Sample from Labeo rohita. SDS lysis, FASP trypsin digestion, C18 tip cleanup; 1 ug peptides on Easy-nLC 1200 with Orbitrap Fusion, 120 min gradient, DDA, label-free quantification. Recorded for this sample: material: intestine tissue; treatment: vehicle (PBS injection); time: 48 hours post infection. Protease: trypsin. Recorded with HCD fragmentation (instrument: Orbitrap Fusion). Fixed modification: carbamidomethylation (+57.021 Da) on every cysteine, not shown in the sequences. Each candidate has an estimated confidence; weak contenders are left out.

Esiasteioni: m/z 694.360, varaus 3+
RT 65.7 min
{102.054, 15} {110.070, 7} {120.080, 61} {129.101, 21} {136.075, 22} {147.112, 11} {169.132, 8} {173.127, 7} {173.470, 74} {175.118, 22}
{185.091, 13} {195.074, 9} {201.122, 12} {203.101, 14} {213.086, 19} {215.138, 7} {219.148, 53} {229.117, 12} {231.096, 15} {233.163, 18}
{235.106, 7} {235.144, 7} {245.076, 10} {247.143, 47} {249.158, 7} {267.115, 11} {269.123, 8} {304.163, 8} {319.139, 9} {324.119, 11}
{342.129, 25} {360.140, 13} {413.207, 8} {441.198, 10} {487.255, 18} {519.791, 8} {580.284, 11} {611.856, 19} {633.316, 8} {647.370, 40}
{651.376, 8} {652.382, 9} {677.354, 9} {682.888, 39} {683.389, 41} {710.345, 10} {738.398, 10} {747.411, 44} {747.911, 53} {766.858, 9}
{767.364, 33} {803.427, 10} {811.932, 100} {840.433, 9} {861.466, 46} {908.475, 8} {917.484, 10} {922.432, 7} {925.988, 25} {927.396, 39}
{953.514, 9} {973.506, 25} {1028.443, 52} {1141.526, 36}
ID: ETEVEEAAAIIAQRPSNPR
How sure: 99%
Alternative assignments: nothing close
Mods: none | Molecular formula: C87H145N27O32 | Theoretical neutral mass: 2080.0549 Da | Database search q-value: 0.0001 | Species: Labeo rohita
Peak labels: 102.054 (a1), 175.118 (y1), 203.101 (a2), 213.086 (b2-H2O), 231.096 (b2), 342.129 (b3-H2O), 360.140 (b3), 441.198 (b4-H2O), 519.791 (y9^2), 611.856 (y11^2), 647.370 (y12^2), 682.888 (y13^2), 683.389 (y13^2 M+1), 738.398 (y14-H2O^2), 747.411 (y14^2), 747.911 (y14^2 M+1), 803.427 (y15-NH3^2), 811.932 (y15^2), 861.466 (y16^2), 908.475 (y8-NH3), 917.484 (y17-NH3^2), 925.988 (y17^2)